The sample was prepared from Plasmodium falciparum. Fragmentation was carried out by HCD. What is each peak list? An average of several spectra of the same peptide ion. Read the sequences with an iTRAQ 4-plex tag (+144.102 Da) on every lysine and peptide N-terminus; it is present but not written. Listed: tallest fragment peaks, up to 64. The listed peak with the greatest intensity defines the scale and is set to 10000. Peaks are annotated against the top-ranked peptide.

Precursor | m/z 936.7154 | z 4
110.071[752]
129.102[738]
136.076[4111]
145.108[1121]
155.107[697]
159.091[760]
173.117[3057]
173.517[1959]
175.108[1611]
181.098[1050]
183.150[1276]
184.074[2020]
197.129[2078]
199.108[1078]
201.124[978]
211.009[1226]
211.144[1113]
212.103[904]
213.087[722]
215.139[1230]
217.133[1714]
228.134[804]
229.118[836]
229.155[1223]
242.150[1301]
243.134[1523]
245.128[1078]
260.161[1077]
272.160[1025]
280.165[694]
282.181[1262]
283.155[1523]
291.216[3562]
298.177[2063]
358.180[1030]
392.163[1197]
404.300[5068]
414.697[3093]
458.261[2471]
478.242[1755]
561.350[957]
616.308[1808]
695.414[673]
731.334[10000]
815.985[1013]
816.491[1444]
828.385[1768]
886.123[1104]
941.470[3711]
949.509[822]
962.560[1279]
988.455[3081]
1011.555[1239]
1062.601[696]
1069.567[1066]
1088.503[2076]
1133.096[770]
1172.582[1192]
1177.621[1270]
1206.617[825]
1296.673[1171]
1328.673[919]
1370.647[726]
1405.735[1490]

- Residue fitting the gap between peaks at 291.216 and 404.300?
  Observed difference: 113.084. Matching residue: leucine or isoleucine (L/I). Residue mass: 113.084.

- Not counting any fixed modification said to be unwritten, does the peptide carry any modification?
  Yes, the peptide has oxidation on M8 and oxidation on M11.

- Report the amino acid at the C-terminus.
  Lysine, written K.

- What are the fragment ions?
  y1 (291.216), y2 (404.300), y9(2+) (695.414), y11(2+) (815.985), y14(2+) (1011.555), y16(2+) (1133.096), y17(2+) (1206.617), y19(2+) (1328.673), y19(3+) (886.123), b4 (616.308), b5 (731.334), b6 (828.385), b7 (941.470), b8 (1088.503), y19-CH4SO(2+) (1296.673), int PLM[Oxidation] (358.180), int M[Oxidation]PF (392.163), cleaved tag (145.108), y11(2+)+i (816.491)

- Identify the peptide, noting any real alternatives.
  IENDDPLM[Oxidation]PFM[Oxidation]QDFEDIQKDIEQLDIK
Confidence: 0.99